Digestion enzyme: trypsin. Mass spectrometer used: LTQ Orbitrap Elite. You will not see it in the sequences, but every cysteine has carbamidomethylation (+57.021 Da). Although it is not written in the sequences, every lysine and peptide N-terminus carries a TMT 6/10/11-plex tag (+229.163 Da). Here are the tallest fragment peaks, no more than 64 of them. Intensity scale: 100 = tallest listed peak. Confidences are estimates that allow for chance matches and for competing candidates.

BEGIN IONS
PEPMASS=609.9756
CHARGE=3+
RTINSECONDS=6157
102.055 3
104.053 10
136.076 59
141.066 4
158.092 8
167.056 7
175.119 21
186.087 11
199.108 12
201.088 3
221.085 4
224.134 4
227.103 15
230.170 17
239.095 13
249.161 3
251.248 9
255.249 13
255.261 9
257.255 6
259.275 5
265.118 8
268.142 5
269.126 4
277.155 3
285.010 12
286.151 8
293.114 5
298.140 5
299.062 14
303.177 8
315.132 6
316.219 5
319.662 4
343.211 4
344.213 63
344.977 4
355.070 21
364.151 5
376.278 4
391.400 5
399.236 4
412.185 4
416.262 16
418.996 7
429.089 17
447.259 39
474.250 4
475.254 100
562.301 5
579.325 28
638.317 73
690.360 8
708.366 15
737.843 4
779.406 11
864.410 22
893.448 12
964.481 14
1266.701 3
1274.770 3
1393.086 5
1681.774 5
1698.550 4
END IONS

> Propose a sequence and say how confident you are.
NMYPEANAEYLQR
Probability: 90%
Competing matches: none close

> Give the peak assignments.
175.119 (y(1)), 303.177 (y(2)), 416.262 (y(3)), 579.325 (y(4)), 708.366 (y(5)), 779.406 (y(6)), 893.448 (y(7)), 964.481 (y(8)), 344.213 (b(1)), 475.254 (b(2)), 638.317 (b(3)), 864.410 (b(5)), 158.092 (y(1)-NH3), 286.151 (y(2)-NH3), 399.236 (y(3)-NH3), 562.301 (y(4)-NH3), 690.360 (y(5)-H2O), 316.219 (a(1)), 447.259 (a(2)), 186.087 (AN internal), 199.108 (PE-CO internal), 201.088 (EA internal), 227.103 (PE internal), 249.161 (YL-CO internal), 265.118 (EY-CO internal), 277.155 (YL internal), 293.114 (EY internal), 298.140 (PEA internal), 315.132 (EAN internal), 364.151 (AEY internal), 412.185 (PEAN internal), 102.055 (E immonium), 104.053 (M immonium), 136.076 (Y immonium), 230.170 (cleaved tag)